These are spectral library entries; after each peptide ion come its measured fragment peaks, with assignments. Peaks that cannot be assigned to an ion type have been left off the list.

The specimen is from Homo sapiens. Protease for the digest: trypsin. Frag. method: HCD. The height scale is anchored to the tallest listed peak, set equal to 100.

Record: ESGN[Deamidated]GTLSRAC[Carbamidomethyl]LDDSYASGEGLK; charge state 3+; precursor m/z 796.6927
- [187.07, 7%] internal-GE
- [189.09, 11%] a2
- [199.07, 14%] b2-H2O
- [217.08, 11%] b2
- [317.22, 13%] y3
- [503.28, 18%] y5
- [529.19, 17%] b6-H2O
- [590.32, 47%] y6
- [661.35, 100%] y7
- [821.38, 18%] y15^2
- [824.42, 42%] y8
- [855.89, 17%] y16-H2O^2
- [864.89, 68%] y16^2
- [911.45, 50%] y9
- [912.43, 12%] y17-H2O^2
- [921.45, 59%] y17^2
- [956.45, 16%] b10-H2O
- [971.96, 33%] y18^2
- [1000.48, 64%] y19^2
- [1026.47, 39%] y10
- [1057.99, 16%] y20^2
- [1086.50, 51%] y21^2
- [1141.50, 52%] y11
Estimated probability: 0.99

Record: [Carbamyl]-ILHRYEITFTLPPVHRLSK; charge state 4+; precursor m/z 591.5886
- [221.13, 7%] internal-TF-CO
- [249.12, 5%] internal-TF
- [320.70, 4%] y5^2
- [418.76, 17%] y7^2
- [428.23, 12%] b6^2
- [458.28, 7%] y8-H2O^2
- [467.28, 100%] y8^2
- [484.77, 8%] b7^2
- [523.83, 3%] y9^2
- [526.29, 23%] b8-H2O^2
- [535.29, 14%] b8^2
- [574.35, 5%] y10^2
- [587.34, 3%] internal-PPVHR
- [599.82, 11%] b9-H2O^2
- [608.83, 6%] b9^2
- [640.39, 28%] y5
- [647.88, 7%] y11^2
- [650.35, 60%] b10-H2O^2
- [659.35, 17%] b10^2
- [698.41, 7%] y12^2
- [706.89, 3%] b11-H2O^2
- [715.89, 3%] b11^2
- [736.42, 6%] y18^3
- [739.46, 12%] y6
- [818.50, 5%] y7-H2O
- [836.51, 75%] y7
- [855.45, 13%] b6
- [916.54, 3%] y8-NH3
- [933.56, 77%] y8
- [968.53, 10%] b7
Estimated probability: 0.99

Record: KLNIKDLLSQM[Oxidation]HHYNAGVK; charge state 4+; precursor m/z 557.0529
- [228.13, 37%] internal-AGV
- [339.20, 47%] b3-NH3
- [348.21, 19%] b6-NH3^2
- [357.22, 17%] y4-NH3
- [374.24, 11%] y4
- [394.71, 28%] y7^2
- [441.32, 9%] a4
- [452.29, 30%] b4-NH3
- [469.31, 28%] b4
- [471.26, 9%] y5-NH3
- [488.28, 17%] y5
- [541.05, 37%] precursor-CH4SO^4
- [541.31, 36%] precursor-CH4SO^4 13C
- [552.80, 26%] precursor-NH3^4
- [553.05, 53%] precursor-NH3^4 13C
- [597.41, 18%] b5
- [612.30, 67%] y11-CH4SO^2
- [644.30, 100%] y11^2
- [651.35, 49%] y6
- [668.84, 44%] y12-CH4SO^2
- [699.70, 30%] y18^3
- [700.83, 60%] y12^2
- [757.39, 27%] y13^2
- [782.90, 26%] y14-CH4SO^2
- [788.40, 45%] y7
- [814.89, 22%] y14^2
- [815.40, 31%] y14^2 13C
- [925.47, 25%] y8
Estimated probability: 0.99

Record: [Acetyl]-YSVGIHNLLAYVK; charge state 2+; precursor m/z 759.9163
- [110.07, 35%] imm(H)
- [129.10, 33%] y1-H2O
- [130.08, 39%] y1-NH3
- [136.07, 98%] imm(Y)
- [147.11, 80%] y1
- [178.09, 76%] a1
- [246.18, 54%] y2
- [265.12, 30%] a2
- [275.10, 61%] b2-H2O
- [293.11, 58%] b2
- [409.24, 25%] y3
- [431.19, 15%] b4-H2O
- [449.20, 50%] b4
- [479.28, 35%] y8^2
- [535.82, 13%] y9^2
- [564.33, 31%] y10^2
- [613.87, 30%] y11^2
- [657.39, 29%] y12^2
- [699.35, 21%] b6
- [750.91, 76%] precursor-H2O^2
- [813.40, 14%] b7
- [820.51, 42%] y7
- [957.55, 83%] y8
- [1039.57, 25%] b9
- [1110.58, 92%] b10
- [1127.65, 100%] y10
- [1273.66, 52%] b11
Estimated probability: 0.99